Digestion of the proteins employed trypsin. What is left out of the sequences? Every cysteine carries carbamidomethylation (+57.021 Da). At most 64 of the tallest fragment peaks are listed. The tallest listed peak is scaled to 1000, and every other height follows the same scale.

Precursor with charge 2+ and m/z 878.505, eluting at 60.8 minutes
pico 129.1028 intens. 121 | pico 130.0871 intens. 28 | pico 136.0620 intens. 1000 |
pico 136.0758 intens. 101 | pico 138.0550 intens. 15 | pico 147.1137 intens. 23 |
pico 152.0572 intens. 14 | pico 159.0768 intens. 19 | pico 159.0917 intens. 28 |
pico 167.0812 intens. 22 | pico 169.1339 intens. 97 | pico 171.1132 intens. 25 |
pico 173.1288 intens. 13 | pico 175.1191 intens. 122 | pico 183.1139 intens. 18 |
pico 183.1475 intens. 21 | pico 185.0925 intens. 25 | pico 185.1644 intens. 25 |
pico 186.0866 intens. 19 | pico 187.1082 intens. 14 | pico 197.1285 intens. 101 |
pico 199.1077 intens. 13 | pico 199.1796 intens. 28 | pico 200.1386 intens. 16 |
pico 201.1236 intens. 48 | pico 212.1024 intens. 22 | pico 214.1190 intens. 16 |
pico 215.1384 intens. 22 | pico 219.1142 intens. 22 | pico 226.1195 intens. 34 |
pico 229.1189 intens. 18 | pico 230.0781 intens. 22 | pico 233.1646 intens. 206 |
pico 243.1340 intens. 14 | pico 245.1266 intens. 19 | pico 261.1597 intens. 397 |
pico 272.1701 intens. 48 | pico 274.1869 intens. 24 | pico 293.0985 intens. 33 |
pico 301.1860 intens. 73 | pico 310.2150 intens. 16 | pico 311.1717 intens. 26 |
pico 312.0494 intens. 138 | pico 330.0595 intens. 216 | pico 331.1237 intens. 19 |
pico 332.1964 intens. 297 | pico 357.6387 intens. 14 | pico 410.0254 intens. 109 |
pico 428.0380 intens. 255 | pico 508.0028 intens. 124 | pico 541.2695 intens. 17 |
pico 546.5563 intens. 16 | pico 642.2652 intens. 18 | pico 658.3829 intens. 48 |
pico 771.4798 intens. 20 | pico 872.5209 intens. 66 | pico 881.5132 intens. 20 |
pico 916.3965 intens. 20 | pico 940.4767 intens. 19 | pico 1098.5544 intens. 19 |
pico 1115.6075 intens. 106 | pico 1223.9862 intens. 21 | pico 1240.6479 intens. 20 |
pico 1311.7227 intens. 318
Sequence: IFALPVNETISPVISR
Est. probability: 0.99
Other possibilities: none in contention
Modified residues: none | Intensity explained: 34% | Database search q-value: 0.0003 | Observed mass: 1754.995 Da
Marked peaks:
  175.1191 y1
  233.1646 a2
  245.1266 y2-17
  261.1597 b2
  310.2150 int LPV
  311.1717 int PVN
  332.1964 b3
  658.3829 y6
  771.4798 y7
  872.5209 y8
  1115.6075 y10
  1311.7227 y12